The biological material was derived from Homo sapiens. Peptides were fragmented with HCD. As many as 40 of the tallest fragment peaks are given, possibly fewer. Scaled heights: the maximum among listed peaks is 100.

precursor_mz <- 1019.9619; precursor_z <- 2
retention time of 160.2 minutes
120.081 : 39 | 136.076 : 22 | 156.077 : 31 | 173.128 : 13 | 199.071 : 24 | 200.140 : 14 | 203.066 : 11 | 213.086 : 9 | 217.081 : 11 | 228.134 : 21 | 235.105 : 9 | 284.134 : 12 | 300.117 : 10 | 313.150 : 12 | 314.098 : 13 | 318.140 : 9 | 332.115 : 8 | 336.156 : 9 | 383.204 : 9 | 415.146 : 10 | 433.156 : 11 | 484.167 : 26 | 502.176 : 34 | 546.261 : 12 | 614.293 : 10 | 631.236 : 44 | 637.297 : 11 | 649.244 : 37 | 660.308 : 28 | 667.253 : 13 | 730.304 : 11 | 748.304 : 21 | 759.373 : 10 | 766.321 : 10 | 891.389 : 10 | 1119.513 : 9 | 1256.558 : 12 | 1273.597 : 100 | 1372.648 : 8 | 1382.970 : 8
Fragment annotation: imm(F) = 120.081, imm(Y) = 136.076, y1 = 156.077, internal-SE-H2O = 199.071, internal-VQ-CO = 200.140, b2 = 203.066, internal-SE = 217.081, internal-VQ = 228.134, internal-SF = 235.105, y2 = 284.134, internal-PTN = 313.150, b3-H2O = 314.098, internal-TSF = 336.156, y3 = 383.204, b4-H2O = 415.146, b4 = 433.156, b5-H2O = 502.176, y4 = 546.261, internal-PTNMAV = 614.293, y11++ = 637.297, b6-H2O = 649.244, y5 = 660.308, b6 = 667.253, b7-H2O = 748.304, y6 = 759.373, b7 = 766.321, y11-NH3 = 1256.558, y11 = 1273.597, y12 = 1372.648
Interpretation: DSETSFVPTNMAVNYVQH 0.99
PTMs: none
Elemental formula: C88H131N23O31S
Mass error: -0.5 ppm
Bond coverage: 10 of 17
Source protein: Splicing factor C9orf78 (C9orf78, Q9NZ63)
Position in protein: 207-224
Organism: Homo sapiens